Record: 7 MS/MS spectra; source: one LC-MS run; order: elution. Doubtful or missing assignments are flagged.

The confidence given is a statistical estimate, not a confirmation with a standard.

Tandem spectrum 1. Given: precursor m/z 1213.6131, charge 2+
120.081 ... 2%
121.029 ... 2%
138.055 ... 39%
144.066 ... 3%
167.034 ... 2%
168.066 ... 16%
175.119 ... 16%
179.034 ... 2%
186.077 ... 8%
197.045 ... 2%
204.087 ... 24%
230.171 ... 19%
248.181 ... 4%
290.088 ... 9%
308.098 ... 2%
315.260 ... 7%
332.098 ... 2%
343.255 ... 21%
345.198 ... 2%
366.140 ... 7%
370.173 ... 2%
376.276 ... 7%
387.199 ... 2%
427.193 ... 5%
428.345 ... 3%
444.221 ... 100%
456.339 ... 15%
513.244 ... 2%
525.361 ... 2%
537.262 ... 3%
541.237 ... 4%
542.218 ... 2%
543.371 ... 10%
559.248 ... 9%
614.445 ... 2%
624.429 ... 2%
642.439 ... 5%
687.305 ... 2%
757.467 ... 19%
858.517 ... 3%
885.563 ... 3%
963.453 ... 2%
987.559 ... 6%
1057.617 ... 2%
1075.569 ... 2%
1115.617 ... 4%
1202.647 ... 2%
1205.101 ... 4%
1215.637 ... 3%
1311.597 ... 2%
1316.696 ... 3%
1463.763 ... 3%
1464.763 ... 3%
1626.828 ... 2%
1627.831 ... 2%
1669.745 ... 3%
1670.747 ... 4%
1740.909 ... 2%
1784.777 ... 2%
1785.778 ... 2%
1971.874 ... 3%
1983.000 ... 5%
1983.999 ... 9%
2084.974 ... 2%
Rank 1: (tmt)-LISVDTEQSNFYLQN(deam)GPDR (0.99)
Calculated mass: 2425.1964 Da
Peak assignments:
120.081 ... 2% <Imm-F>
121.029 ... 2% <n/a>
138.055 ... 39% <n/a>
144.066 ... 3% <n/a>
167.034 ... 2% <n/a>
168.066 ... 16% <n/a>
175.119 ... 16% <y(1)>
179.034 ... 2% <n/a>
186.077 ... 8% <n/a>
197.045 ... 2% <n/a>
204.087 ... 24% <n/a>
230.171 ... 19% <whole tag>
248.181 ... 4% <n/a>
290.088 ... 9% <n/a>
308.098 ... 2% <n/a>
315.260 ... 7% <a(1)>
332.098 ... 2% <n/a>
343.255 ... 21% <b(1)>
345.198 ... 2% <n/a>
366.140 ... 7% <n/a>
370.173 ... 2% <y(3)-NH3>
376.276 ... 7% <n/a>
387.199 ... 2% <y(3)>
427.193 ... 5% <y(4)-NH3>
428.345 ... 3% <a(2)>
444.221 ... 100% <y(4)>
456.339 ... 15% <b(2)>
513.244 ... 2% <n/a>
525.361 ... 2% <b(3)-H2O>
537.262 ... 3% <n/a>
541.237 ... 4% <y(5)-H2O>
542.218 ... 2% <y(5)-NH3>
543.371 ... 10% <b(3)>
559.248 ... 9% <y(5)>
614.445 ... 2% <a(4)>
624.429 ... 2% <b(4)-H2O>
642.439 ... 5% <b(4)>
687.305 ... 2% <y(6)>
757.467 ... 19% <b(5)>
858.517 ... 3% <b(6)>
885.563 ... 3% <n/a>
963.453 ... 2% <y(8)>
987.559 ... 6% <b(7)>
1057.617 ... 2% <n/a>
1075.569 ... 2% <n/a>
1115.617 ... 4% <b(8)>
1202.647 ... 2% <b(9)>
1205.101 ... 4% <precursor-NH3++>
1215.637 ... 3% <n/a>
1311.597 ... 2% <y(11)>
1316.696 ... 3% <b(10)>
1463.763 ... 3% <b(11)>
1464.763 ... 3% <b(11) iso1>
1626.828 ... 2% <b(12)>
1627.831 ... 2% <b(12) iso1>
1669.745 ... 3% <y(14)>
1670.747 ... 4% <y(14) iso1>
1740.909 ... 2% <n/a>
1784.777 ... 2% <y(15)>
1785.778 ... 2% <y(15) iso1>
1971.874 ... 3% <n/a>
1983.000 ... 5% <b(15)>
1983.999 ... 9% <b(15) iso1>
2084.974 ... 2% <n/a>

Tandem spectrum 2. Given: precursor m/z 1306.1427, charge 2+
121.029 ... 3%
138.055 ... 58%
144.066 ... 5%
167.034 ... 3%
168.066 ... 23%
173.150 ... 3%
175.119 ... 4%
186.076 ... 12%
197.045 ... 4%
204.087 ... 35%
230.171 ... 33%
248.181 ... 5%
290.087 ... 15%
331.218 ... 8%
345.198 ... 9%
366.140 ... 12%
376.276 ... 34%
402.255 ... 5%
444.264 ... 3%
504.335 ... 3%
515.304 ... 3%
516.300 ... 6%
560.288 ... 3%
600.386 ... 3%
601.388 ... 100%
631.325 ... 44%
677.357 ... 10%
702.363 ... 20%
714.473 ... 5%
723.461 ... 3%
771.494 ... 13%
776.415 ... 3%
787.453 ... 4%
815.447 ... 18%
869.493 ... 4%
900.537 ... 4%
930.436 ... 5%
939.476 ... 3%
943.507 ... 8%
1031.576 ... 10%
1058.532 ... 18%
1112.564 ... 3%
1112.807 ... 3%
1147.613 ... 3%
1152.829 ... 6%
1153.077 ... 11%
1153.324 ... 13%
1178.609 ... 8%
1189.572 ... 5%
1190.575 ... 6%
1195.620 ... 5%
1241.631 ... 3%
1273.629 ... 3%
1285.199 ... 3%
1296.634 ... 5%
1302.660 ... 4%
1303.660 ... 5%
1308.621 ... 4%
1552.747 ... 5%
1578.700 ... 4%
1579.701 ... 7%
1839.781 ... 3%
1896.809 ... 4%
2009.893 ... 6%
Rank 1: (tmt)-TANDAIQDMLC(cam)DMEGLPQK(tmt) picked at isotope +3 (0.90)
Calculated mass: 2607.2748 Da
Peak assignments:
121.029 ... 3% <n/a>
138.055 ... 58% <n/a>
144.066 ... 5% <n/a>
167.034 ... 3% <n/a>
168.066 ... 23% <n/a>
173.150 ... 3% <n/a>
175.119 ... 4% <n/a>
186.076 ... 12% <n/a>
197.045 ... 4% <n/a>
204.087 ... 35% <n/a>
230.171 ... 33% <whole tag>
248.181 ... 5% <n/a>
290.087 ... 15% <n/a>
331.218 ... 8% <b(1)>
345.198 ... 9% <n/a>
366.140 ... 12% <n/a>
376.276 ... 34% <y(1)>
402.255 ... 5% <b(2)>
444.264 ... 3% <n/a>
504.335 ... 3% <y(2)>
515.304 ... 3% <n/a>
516.300 ... 6% <b(3)>
560.288 ... 3% <n/a>
600.386 ... 3% <n/a>
601.388 ... 100% <y(3)>
631.325 ... 44% <b(4)>
677.357 ... 10% <n/a>
702.363 ... 20% <b(5)>
714.473 ... 5% <y(4)>
723.461 ... 3% <n/a>
771.494 ... 13% <y(5)>
776.415 ... 3% <n/a>
787.453 ... 4% <a(6)>
815.447 ... 18% <b(6)>
869.493 ... 4% <n/a>
900.537 ... 4% <y(6)>
930.436 ... 5% <n/a>
939.476 ... 3% <n/a>
943.507 ... 8% <b(7)>
1031.576 ... 10% <y(7)>
1058.532 ... 18% <b(8)>
1112.564 ... 3% <n/a>
1112.807 ... 3% <n/a>
1147.613 ... 3% <n/a>
1152.829 ... 6% <n/a>
1153.077 ... 11% <n/a>
1153.324 ... 13% <n/a>
1178.609 ... 8% <n/a>
1189.572 ... 5% <b(9)>
1190.575 ... 6% <b(9) iso1>
1195.620 ... 5% <n/a>
1241.631 ... 3% <n/a>
1273.629 ... 3% <n/a>
1285.199 ... 3% <n/a>
1296.634 ... 5% <n/a>
1302.660 ... 4% <b(10)>
1303.660 ... 5% <b(10) iso1>
1308.621 ... 4% <n/a>
1552.747 ... 5% <n/a>
1578.700 ... 4% <n/a>
1579.701 ... 7% <n/a>
1839.781 ... 3% <n/a>
1896.809 ... 4% <n/a>
2009.893 ... 6% <n/a>

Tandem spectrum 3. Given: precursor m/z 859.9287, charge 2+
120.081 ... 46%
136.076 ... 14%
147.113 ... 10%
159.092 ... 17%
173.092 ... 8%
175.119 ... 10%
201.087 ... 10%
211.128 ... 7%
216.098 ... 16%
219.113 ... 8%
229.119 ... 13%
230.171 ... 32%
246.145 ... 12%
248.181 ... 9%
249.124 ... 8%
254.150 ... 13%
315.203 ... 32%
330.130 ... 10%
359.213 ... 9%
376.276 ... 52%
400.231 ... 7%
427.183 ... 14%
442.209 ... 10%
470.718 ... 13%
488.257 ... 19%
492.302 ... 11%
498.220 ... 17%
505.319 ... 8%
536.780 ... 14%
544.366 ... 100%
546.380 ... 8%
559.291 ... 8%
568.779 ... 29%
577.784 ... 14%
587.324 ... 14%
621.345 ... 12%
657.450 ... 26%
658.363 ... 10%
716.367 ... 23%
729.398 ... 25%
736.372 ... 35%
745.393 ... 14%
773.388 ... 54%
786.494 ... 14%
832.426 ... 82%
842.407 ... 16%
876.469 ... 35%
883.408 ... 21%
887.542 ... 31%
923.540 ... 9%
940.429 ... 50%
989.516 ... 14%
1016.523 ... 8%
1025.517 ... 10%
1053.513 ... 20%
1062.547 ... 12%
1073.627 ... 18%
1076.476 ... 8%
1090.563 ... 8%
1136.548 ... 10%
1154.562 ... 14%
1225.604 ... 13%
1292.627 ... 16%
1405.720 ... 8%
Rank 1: (tmt)-YVEDM(ox)GLTAFTNL (0.99)
Calculated mass: 1717.8436 Da
Peak assignments:
120.081 ... 46% <Imm-F>
136.076 ... 14% <Imm-Y>
147.113 ... 10% <n/a>
159.092 ... 17% <n/a>
173.092 ... 8% <n/a>
175.119 ... 10% <n/a>
201.087 ... 10% <n/a>
211.128 ... 7% <n/a>
216.098 ... 16% <n/a>
219.113 ... 8% <n/a>
229.119 ... 13% <y(2)-NH3>
230.171 ... 32% <whole tag>
246.145 ... 12% <y(2)>
248.181 ... 9% <n/a>
249.124 ... 8% <n/a>
254.150 ... 13% <n/a>
315.203 ... 32% <n/a>
330.130 ... 10% <n/a>
359.213 ... 9% <n/a>
376.276 ... 52% <n/a>
400.231 ... 7% <n/a>
427.183 ... 14% <n/a>
442.209 ... 10% <n/a>
470.718 ... 13% <n/a>
488.257 ... 19% <n/a>
492.302 ... 11% <b(2)>
498.220 ... 17% <n/a>
505.319 ... 8% <n/a>
536.780 ... 14% <n/a>
544.366 ... 100% <n/a>
546.380 ... 8% <n/a>
559.291 ... 8% <n/a>
568.779 ... 29% <n/a>
577.784 ... 14% <n/a>
587.324 ... 14% <n/a>
621.345 ... 12% <b(3)>
657.450 ... 26% <n/a>
658.363 ... 10% <n/a>
716.367 ... 23% <n/a>
729.398 ... 25% <n/a>
736.372 ... 35% <b(4)>
745.393 ... 14% <n/a>
773.388 ... 54% <n/a>
786.494 ... 14% <n/a>
832.426 ... 82% <n/a>
842.407 ... 16% <n/a>
876.469 ... 35% <n/a>
883.408 ... 21% <b(5)>
887.542 ... 31% <n/a>
923.540 ... 9% <n/a>
940.429 ... 50% <b(6)>
989.516 ... 14% <b(7)-CH4SO>
1016.523 ... 8% <n/a>
1025.517 ... 10% <a(7)>
1053.513 ... 20% <b(7)>
1062.547 ... 12% <n/a>
1073.627 ... 18% <n/a>
1076.476 ... 8% <n/a>
1090.563 ... 8% <b(8)-CH4SO>
1136.548 ... 10% <b(8)-H2O>
1154.562 ... 14% <b(8)>
1225.604 ... 13% <b(9)>
1292.627 ... 16% <n/a>
1405.720 ... 8% <n/a>

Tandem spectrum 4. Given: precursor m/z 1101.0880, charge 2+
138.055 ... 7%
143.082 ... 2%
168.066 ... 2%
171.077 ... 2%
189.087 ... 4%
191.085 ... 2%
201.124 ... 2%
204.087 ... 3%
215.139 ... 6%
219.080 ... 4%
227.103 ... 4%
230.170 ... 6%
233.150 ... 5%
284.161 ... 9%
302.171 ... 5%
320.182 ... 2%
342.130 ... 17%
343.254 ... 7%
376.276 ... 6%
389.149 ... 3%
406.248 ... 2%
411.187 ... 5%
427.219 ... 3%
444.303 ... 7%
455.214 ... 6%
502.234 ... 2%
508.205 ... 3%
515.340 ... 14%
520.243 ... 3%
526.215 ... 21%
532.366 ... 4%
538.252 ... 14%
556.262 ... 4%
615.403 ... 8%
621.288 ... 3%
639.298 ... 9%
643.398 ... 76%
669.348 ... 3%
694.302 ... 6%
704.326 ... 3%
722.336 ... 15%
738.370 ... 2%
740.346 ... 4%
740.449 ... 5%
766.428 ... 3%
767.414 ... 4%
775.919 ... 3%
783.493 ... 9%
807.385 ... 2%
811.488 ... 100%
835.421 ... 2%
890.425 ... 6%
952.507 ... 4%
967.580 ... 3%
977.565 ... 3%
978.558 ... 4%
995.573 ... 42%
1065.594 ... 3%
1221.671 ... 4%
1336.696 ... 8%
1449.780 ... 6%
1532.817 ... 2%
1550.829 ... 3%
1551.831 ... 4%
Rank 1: (tmt)-LTAQPAPSPEDLTLSMSTI (0.99)
Calculated mass: 2200.1500 Da
Peak assignments:
138.055 ... 7% <n/a>
143.082 ... 2% <n/a>
168.066 ... 2% <n/a>
171.077 ... 2% <internal ST-H2O>
189.087 ... 4% <internal ST>
191.085 ... 2% <internal SM-CO>
201.124 ... 2% <internal LS>
204.087 ... 3% <n/a>
215.139 ... 6% <y(2)-H2O>
219.080 ... 4% <internal SM>
227.103 ... 4% <internal PE>
230.170 ... 6% <whole tag>
233.150 ... 5% <y(2)>
284.161 ... 9% <n/a>
302.171 ... 5% <y(3)-H2O>
320.182 ... 2% <y(3)>
342.130 ... 17% <internal PED>
343.254 ... 7% <b(1)>
376.276 ... 6% <n/a>
389.149 ... 3% <n/a>
406.248 ... 2% <n/a>
411.187 ... 5% <internal PSPE>
427.219 ... 3% <n/a>
444.303 ... 7% <b(2)>
455.214 ... 6% <internal PEDL>
502.234 ... 2% <n/a>
508.205 ... 3% <n/a>
515.340 ... 14% <b(3)>
520.243 ... 3% <y(5)-H2O>
526.215 ... 21% <internal PSPED>
532.366 ... 4% <n/a>
538.252 ... 14% <y(5)>
556.262 ... 4% <internal PEDLT>
615.403 ... 8% <a(4)>
621.288 ... 3% <n/a>
639.298 ... 9% <internal PSPEDL>
643.398 ... 76% <b(4)>
669.348 ... 3% <internal PEDLTL>
694.302 ... 6% <n/a>
704.326 ... 3% <n/a>
722.336 ... 15% <n/a>
738.370 ... 2% <n/a>
740.346 ... 4% <n/a>
740.449 ... 5% <b(5)>
766.428 ... 3% <n/a>
767.414 ... 4% <n/a>
775.919 ... 3% <n/a>
783.493 ... 9% <a(6)>
807.385 ... 2% <n/a>
811.488 ... 100% <b(6)>
835.421 ... 2% <n/a>
890.425 ... 6% <n/a>
952.507 ... 4% <n/a>
967.580 ... 3% <a(8)>
977.565 ... 3% <b(8)-H2O>
978.558 ... 4% <n/a>
995.573 ... 42% <b(8)>
1065.594 ... 3% <n/a>
1221.671 ... 4% <b(10)>
1336.696 ... 8% <b(11)>
1449.780 ... 6% <b(12)>
1532.817 ... 2% <b(13)-H2O>
1550.829 ... 3% <b(13)>
1551.831 ... 4% <b(13) iso1>

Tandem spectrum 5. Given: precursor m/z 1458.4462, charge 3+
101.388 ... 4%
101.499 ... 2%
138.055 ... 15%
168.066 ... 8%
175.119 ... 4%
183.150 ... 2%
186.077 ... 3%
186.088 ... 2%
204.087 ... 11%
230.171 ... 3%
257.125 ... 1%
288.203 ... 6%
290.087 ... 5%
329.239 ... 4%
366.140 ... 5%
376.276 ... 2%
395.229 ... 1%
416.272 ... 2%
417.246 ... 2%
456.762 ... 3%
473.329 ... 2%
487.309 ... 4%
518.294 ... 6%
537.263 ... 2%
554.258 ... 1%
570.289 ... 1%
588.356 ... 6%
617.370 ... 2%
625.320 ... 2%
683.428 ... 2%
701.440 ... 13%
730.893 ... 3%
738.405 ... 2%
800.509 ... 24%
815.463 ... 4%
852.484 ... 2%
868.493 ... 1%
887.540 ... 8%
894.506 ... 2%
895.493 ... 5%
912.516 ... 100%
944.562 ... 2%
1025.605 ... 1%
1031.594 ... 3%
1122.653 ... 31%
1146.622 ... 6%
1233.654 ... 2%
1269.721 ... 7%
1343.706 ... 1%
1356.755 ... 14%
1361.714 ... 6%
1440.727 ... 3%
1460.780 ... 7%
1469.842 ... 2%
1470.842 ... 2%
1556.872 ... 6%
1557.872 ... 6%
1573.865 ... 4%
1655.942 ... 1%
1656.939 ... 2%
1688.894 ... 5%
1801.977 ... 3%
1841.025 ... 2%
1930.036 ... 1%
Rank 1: (tmt)-VSATLVSGSDSQVLDIQQSTN(deam)GIGQVSISFPIPPTVTELR picked at isotope +2 (0.80)
Peak assignments:
101.388 ... 4% <n/a>
101.499 ... 2% <n/a>
138.055 ... 15% <n/a>
168.066 ... 8% <n/a>
175.119 ... 4% <y(1)>
183.150 ... 2% <n/a>
186.077 ... 3% <n/a>
186.088 ... 2% <internal GQ>
204.087 ... 11% <n/a>
230.171 ... 3% <whole tag>
257.125 ... 1% <internal QQ>
288.203 ... 6% <y(2)>
290.087 ... 5% <n/a>
329.239 ... 4% <b(1)>
366.140 ... 5% <n/a>
376.276 ... 2% <n/a>
395.229 ... 1% <internal PPTV>
416.272 ... 2% <b(2)>
417.246 ... 2% <y(3)>
456.762 ... 3% <y(8)++>
473.329 ... 2% <n/a>
487.309 ... 4% <b(3)>
518.294 ... 6% <y(4)>
537.263 ... 2% <n/a>
554.258 ... 1% <n/a>
570.289 ... 1% <n/a>
588.356 ... 6% <b(4)>
617.370 ... 2% <n/a>
625.320 ... 2% <internal PPTVTE>
683.428 ... 2% <b(5)-H2O>
701.440 ... 13% <b(5)>
730.893 ... 3% <n/a>
738.405 ... 2% <n/a>
800.509 ... 24% <b(6)>
815.463 ... 4% <y(7)>
852.484 ... 2% <n/a>
868.493 ... 1% <n/a>
887.540 ... 8% <b(7)>
894.506 ... 2% <y(8)-H2O>
895.493 ... 5% <y(8)-NH3>
912.516 ... 100% <y(8)>
944.562 ... 2% <b(8)>
1025.605 ... 1% <y(9)>
1031.594 ... 3% <b(9)>
1122.653 ... 31% <y(10)>
1146.622 ... 6% <b(10)>
1233.654 ... 2% <b(11)>
1269.721 ... 7% <y(11)>
1343.706 ... 1% <b(12)-H2O>
1356.755 ... 14% <y(12)>
1361.714 ... 6% <b(12)>
1440.727 ... 3% <n/a>
1460.780 ... 7% <b(13)>
1469.842 ... 2% <y(13)>
1470.842 ... 2% <y(13) iso1>
1556.872 ... 6% <y(14)>
1557.872 ... 6% <y(14) iso1>
1573.865 ... 4% <b(14)>
1655.942 ... 1% <y(15)>
1656.939 ... 2% <y(15) iso1>
1688.894 ... 5% <b(15)>
1801.977 ... 3% <b(16)>
1841.025 ... 2% <y(17)>
1930.036 ... 1% <b(17)>

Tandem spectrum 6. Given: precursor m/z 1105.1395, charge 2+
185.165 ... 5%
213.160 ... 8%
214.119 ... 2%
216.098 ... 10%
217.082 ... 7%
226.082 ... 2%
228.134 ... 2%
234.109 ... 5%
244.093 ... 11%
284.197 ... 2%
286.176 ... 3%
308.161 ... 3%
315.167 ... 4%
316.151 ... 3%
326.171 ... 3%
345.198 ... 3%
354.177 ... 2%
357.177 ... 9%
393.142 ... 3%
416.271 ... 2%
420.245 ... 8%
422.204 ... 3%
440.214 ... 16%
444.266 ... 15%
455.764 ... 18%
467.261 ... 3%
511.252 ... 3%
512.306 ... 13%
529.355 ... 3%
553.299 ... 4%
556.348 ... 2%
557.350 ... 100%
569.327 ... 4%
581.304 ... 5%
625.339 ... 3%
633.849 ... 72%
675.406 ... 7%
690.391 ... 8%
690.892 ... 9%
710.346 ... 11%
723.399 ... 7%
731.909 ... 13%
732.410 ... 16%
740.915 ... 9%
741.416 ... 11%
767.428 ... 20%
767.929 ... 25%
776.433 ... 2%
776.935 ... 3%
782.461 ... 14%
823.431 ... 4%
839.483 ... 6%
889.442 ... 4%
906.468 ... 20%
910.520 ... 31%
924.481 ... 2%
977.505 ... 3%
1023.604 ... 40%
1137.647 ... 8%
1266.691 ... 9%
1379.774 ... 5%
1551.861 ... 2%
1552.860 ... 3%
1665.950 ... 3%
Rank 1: (tmt)-DVIPQGAINELTALVLVNT (0.99)
Calculated mass: 2208.2568 Da
Peak assignments:
185.165 ... 5% <internal VI-CO>
213.160 ... 8% <internal VI>
214.119 ... 2% <internal VN>
216.098 ... 10% <y(2)-H2O>
217.082 ... 7% <y(2)-NH3>
226.082 ... 2% <internal NE-H2O>
228.134 ... 2% <internal IN>
234.109 ... 5% <y(2)>
244.093 ... 11% <internal NE>
284.197 ... 2% <internal ALV>
286.176 ... 3% <internal LTA>
308.161 ... 3% <n/a>
315.167 ... 4% <y(3)-H2O>
316.151 ... 3% <y(3)-NH3>
326.171 ... 3% <n/a>
345.198 ... 3% <b(1)>
354.177 ... 2% <internal PQGA>
357.177 ... 9% <internal INE>
393.142 ... 3% <n/a>
416.271 ... 2% <a(2)>
420.245 ... 8% <n/a>
422.204 ... 3% <n/a>
440.214 ... 16% <n/a>
444.266 ... 15% <b(2)>
455.764 ... 18% <n/a>
467.261 ... 3% <internal PQGAI>
511.252 ... 3% <n/a>
512.306 ... 13% <n/a>
529.355 ... 3% <a(3)>
553.299 ... 4% <n/a>
556.348 ... 2% <n/a>
557.350 ... 100% <b(3)>
569.327 ... 4% <n/a>
581.304 ... 5% <internal PQGAIN>
625.339 ... 3% <n/a>
633.849 ... 72% <n/a>
675.406 ... 7% <n/a>
690.391 ... 8% <n/a>
690.892 ... 9% <n/a>
710.346 ... 11% <n/a>
723.399 ... 7% <n/a>
731.909 ... 13% <n/a>
732.410 ... 16% <n/a>
740.915 ... 9% <n/a>
741.416 ... 11% <n/a>
767.428 ... 20% <n/a>
767.929 ... 25% <n/a>
776.433 ... 2% <n/a>
776.935 ... 3% <n/a>
782.461 ... 14% <b(5)>
823.431 ... 4% <n/a>
839.483 ... 6% <b(6)>
889.442 ... 4% <n/a>
906.468 ... 20% <n/a>
910.520 ... 31% <b(7)>
924.481 ... 2% <n/a>
977.505 ... 3% <n/a>
1023.604 ... 40% <b(8)>
1137.647 ... 8% <b(9)>
1266.691 ... 9% <b(10)>
1379.774 ... 5% <b(11)>
1551.861 ... 2% <b(13)>
1552.860 ... 3% <b(13) iso1>
1665.950 ... 3% <n/a>

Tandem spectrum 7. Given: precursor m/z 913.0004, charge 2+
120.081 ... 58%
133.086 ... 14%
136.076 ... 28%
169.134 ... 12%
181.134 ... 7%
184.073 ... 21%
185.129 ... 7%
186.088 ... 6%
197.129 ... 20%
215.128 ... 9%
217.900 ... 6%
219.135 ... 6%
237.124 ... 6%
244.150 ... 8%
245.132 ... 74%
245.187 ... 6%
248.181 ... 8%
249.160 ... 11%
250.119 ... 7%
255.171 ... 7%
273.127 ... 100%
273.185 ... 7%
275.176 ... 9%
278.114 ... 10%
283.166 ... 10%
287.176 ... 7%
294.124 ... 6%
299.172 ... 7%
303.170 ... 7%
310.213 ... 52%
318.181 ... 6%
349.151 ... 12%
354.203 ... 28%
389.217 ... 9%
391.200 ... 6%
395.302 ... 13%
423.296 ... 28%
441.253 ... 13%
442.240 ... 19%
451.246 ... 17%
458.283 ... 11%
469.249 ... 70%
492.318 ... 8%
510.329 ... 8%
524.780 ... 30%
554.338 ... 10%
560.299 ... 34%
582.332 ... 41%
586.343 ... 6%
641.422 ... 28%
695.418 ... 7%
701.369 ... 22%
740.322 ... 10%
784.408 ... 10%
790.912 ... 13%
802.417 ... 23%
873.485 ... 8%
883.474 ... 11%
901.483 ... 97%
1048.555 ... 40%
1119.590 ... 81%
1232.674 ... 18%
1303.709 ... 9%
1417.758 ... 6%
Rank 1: (tmt)-LDQDTVFALANYIL (0.99)
Calculated mass: 1823.9872 Da
Peak assignments:
120.081 ... 58% <Imm-F>
133.086 ... 14% <n/a>
136.076 ... 28% <Imm-Y>
169.134 ... 12% <n/a>
181.134 ... 7% <n/a>
184.073 ... 21% <n/a>
185.129 ... 7% <n/a>
186.088 ... 6% <n/a>
197.129 ... 20% <n/a>
215.128 ... 9% <n/a>
217.900 ... 6% <n/a>
219.135 ... 6% <n/a>
237.124 ... 6% <n/a>
244.150 ... 8% <n/a>
245.132 ... 74% <n/a>
245.187 ... 6% <y(2)>
248.181 ... 8% <n/a>
249.160 ... 11% <n/a>
250.119 ... 7% <n/a>
255.171 ... 7% <n/a>
273.127 ... 100% <n/a>
273.185 ... 7% <n/a>
275.176 ... 9% <n/a>
278.114 ... 10% <n/a>
283.166 ... 10% <n/a>
287.176 ... 7% <n/a>
294.124 ... 6% <n/a>
299.172 ... 7% <internal LAN>
303.170 ... 7% <n/a>
310.213 ... 52% <n/a>
318.181 ... 6% <internal VFA>
349.151 ... 12% <internal ANY>
354.203 ... 28% <n/a>
389.217 ... 9% <n/a>
391.200 ... 6% <internal NYI>
395.302 ... 13% <n/a>
423.296 ... 28% <n/a>
441.253 ... 13% <n/a>
442.240 ... 19% <n/a>
451.246 ... 17% <n/a>
458.283 ... 11% <b(2)>
469.249 ... 70% <n/a>
492.318 ... 8% <n/a>
510.329 ... 8% <n/a>
524.780 ... 30% <n/a>
554.338 ... 10% <n/a>
560.299 ... 34% <n/a>
582.332 ... 41% <n/a>
586.343 ... 6% <b(3)>
641.422 ... 28% <n/a>
695.418 ... 7% <n/a>
701.369 ... 22% <b(4)>
740.322 ... 10% <n/a>
784.408 ... 10% <b(5)-H2O>
790.912 ... 13% <n/a>
802.417 ... 23% <b(5)>
873.485 ... 8% <a(6)>
883.474 ... 11% <b(6)-H2O>
901.483 ... 97% <b(6)>
1048.555 ... 40% <b(7)>
1119.590 ... 81% <b(8)>
1232.674 ... 18% <b(9)>
1303.709 ... 9% <b(10)>
1417.758 ... 6% <b(11)>

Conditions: The sample was taken from Mus musculus. Plasma from pre-diabetic NOD mice (a type 1 diabetes model) was profiled as whole depleted plasma and as plasma-derived extracellular vesicle fractions. The aim was to test whether parallel analysis increases proteome depth and helps find tissue-enriched proteins. Proteins were proteolysed with trypsin. How were the spectra acquired? On Q Exactive HF, using HCD.